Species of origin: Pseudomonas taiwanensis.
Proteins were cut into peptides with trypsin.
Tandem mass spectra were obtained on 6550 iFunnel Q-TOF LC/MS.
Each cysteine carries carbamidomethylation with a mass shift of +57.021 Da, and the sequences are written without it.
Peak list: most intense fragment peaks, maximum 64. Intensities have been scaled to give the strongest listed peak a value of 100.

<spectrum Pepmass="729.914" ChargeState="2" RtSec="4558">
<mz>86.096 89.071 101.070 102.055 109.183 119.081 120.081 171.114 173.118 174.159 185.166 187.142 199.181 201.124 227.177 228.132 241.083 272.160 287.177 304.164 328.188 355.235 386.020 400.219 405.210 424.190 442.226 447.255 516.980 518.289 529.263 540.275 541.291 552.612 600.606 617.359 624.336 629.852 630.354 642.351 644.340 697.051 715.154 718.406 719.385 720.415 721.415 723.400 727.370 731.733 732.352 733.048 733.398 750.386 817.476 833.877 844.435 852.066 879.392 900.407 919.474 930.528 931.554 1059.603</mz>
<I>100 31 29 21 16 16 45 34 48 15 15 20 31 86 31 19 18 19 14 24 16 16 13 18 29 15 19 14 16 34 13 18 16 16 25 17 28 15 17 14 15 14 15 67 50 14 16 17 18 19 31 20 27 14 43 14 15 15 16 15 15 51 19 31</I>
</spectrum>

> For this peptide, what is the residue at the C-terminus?
It is arginine (R).

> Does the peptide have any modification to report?
The answer is no.

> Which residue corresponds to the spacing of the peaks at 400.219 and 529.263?
Difference 129.044, in line with glutamate (E) (residue mass 129.043).

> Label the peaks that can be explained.
304.164 [y2 +ER], 405.210 [y3 +T], 518.289 [y4 +L], 617.359 [y5 +V], 718.406 [y6 +T], 817.476 [y7 +V], 1059.603 [y9 +EL], 629.852 [y11^2 +AQ], 201.124 [b2 +SL], 272.160 [b3 +A], 400.219 [b4 +Q], 529.263 [b5 +E], 642.351 [b6 +L], 624.336 [b6-18], 723.400 [b7-18], 442.226 [internal LAQE], 86.096 [immonium L/I], 101.070 [immonium Q], 102.055 [immonium E], 630.354 [y11^2 isotope]

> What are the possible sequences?
SLAQELVTVLTER (fairly confident)

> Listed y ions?
y2, y3, y4, y5, y6, y7, y9 and y11.

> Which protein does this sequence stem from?
FadR family transcriptional regulator (HU747_24895, A0ABR6VEA0), residues 16 to 28 (not unique: other genes encoding it, 1).

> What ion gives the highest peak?
At m/z 86.096 the ion is immonium L/I, which denotes the immonium ion of leucine or isoleucine.

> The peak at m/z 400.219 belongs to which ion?
That's b4 at m/z 400.219, in other words the first 4 residues (SLAQ), charge 1+.